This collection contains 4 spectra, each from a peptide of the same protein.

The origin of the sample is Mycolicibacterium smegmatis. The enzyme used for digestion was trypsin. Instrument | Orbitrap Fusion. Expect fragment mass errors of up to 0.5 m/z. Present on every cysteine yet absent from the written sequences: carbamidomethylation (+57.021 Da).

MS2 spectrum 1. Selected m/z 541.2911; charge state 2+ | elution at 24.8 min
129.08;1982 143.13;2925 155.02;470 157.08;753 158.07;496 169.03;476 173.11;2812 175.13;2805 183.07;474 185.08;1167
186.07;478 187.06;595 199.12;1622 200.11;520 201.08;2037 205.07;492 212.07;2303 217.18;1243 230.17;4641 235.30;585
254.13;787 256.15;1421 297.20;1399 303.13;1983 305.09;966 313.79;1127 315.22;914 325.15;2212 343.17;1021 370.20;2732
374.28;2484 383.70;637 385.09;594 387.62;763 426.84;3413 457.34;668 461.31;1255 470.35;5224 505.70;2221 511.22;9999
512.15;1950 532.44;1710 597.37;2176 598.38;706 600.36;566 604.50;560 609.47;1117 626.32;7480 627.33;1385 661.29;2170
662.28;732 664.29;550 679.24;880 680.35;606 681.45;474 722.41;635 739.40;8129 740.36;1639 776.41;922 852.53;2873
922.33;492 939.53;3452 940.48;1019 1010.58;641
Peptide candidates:
  AASLLDHAQR, 0.99
Explained peaks: 175.13 [y1] | 303.13 [y2] | 374.28 [y3] | 511.22 [y4] | 626.32 [y5] | 313.79 [y5(2+)] | 739.40 [y6] | 370.20 [y6(2+)] | 852.53 [y7] | 426.84 [y7(2+)] | 939.53 [y8] | 470.35 [y8(2+)] | 1010.58 [y9] | 505.70 [y9(2+)] | 143.13 [b2] | 230.17 [b3] | 343.17 [b4] | 157.08 [y1-18] | 722.41 [y6-17] | 212.07 [b3-18] | 325.15 [b4-18] | 315.22 [a4] | 532.44 [precursor-18(2+)] | 512.15 [y4 13C] | 627.33 [y5 13C] | 740.36 [y6 13C] | 940.48 [y8 13C]

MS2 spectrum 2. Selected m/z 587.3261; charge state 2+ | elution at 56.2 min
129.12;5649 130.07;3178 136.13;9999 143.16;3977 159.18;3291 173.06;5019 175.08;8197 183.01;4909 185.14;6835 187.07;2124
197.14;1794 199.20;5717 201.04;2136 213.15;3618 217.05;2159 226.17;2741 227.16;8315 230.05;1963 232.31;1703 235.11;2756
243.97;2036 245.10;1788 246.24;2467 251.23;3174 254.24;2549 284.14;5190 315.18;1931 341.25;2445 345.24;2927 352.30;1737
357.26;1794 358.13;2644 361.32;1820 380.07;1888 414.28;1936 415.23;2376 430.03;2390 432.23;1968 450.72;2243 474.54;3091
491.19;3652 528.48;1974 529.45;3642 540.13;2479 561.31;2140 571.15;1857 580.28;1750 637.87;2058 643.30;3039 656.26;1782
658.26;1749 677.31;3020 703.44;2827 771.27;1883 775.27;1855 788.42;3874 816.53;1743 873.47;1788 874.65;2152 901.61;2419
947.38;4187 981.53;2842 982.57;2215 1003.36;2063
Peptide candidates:
  LIMLYHLDR, 0.99
Explained peaks: 175.08 [y1] | 540.13 [y4] | 703.44 [y5] | 352.30 [y5(2+)] | 816.53 [y6] | 947.38 [y7] | 474.54 [y7(2+)] | 227.16 [b2] | 358.13 [b3] | 771.27 [b6] | 981.53 [b8-18] | 199.20 [a2] | 136.13 [imm(Y)] | 982.57 [b8-18 13C]

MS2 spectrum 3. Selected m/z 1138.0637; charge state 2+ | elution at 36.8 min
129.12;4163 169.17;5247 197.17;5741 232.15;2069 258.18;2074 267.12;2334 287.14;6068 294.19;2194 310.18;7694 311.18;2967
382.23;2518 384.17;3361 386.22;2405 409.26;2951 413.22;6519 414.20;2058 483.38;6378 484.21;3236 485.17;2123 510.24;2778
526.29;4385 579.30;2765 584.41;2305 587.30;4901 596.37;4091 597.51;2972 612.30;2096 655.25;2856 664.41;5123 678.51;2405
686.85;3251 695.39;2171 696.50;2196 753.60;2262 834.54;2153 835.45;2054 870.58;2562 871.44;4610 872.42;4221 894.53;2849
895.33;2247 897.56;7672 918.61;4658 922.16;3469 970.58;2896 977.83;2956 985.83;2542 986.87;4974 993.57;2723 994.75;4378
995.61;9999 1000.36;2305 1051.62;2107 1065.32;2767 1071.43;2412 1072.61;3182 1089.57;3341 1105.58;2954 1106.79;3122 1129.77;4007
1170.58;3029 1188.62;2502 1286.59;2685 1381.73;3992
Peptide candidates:
  TGQPVLVGTHDVAESEELHEK, 0.99
Explained peaks: 413.22 [y3] | 526.29 [y4] | 655.25 [y5] | 871.44 [y7] | 1000.36 [y8] | 1071.43 [y9] | 1170.58 [y10] | 287.14 [b3] | 384.17 [b4] | 483.38 [b5] | 596.37 [b6] | 695.39 [b7] | 1105.58 [b11] | 129.12 [y1-18] | 258.18 [y2-18] | 753.60 [y13-18(2+)] | 579.30 [b6-17] | 678.51 [b7-17] | 414.20 [y3 13C]

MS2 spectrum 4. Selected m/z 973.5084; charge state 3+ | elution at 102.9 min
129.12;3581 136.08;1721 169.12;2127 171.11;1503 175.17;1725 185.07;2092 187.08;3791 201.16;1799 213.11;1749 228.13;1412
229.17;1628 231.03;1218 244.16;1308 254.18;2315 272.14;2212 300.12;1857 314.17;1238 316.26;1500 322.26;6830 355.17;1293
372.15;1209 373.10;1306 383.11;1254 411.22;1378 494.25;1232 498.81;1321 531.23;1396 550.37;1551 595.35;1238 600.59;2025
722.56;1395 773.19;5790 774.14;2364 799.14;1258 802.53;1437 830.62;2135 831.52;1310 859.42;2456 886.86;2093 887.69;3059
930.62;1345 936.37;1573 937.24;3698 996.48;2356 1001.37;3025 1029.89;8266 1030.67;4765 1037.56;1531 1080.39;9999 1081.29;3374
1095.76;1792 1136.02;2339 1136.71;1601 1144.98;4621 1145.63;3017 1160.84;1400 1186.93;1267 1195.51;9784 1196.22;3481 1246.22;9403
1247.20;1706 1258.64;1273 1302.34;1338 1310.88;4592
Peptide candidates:
  EGIETTETGEVLDTITVQALINRYPR, 0.99
Explained peaks: 175.17 [y1] | 272.14 [y2] | 722.56 [y12(2+)] | 773.19 [y13(2+)] | 830.62 [y14(2+)] | 886.86 [y15(2+)] | 936.37 [y16(2+)] | 1001.37 [y17(2+)] | 1029.89 [y18(2+)] | 1080.39 [y19(2+)] | 1144.98 [y20(2+)] | 1195.51 [y21(2+)] | 930.62 [y25(3+)] | 187.08 [b2] | 300.12 [b3] | 254.18 [y2-18] | 169.12 [b2-18] | 411.22 [b4-18] | 136.08 [imm(Y)]

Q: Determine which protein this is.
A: Protein translocase subunit SecA 2 (secA2, A0QYG9).

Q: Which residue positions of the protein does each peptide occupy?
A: EGIETTETGEVLDTITVQALINRYPR (350-375), TGQPVLVGTHDVAESEELHEK (437-457), AASLLDHAQR (593-602), LIMLYHLDR (675-683).

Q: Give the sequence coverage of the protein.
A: The protein has 784 residues and they cover 66 of them (8%).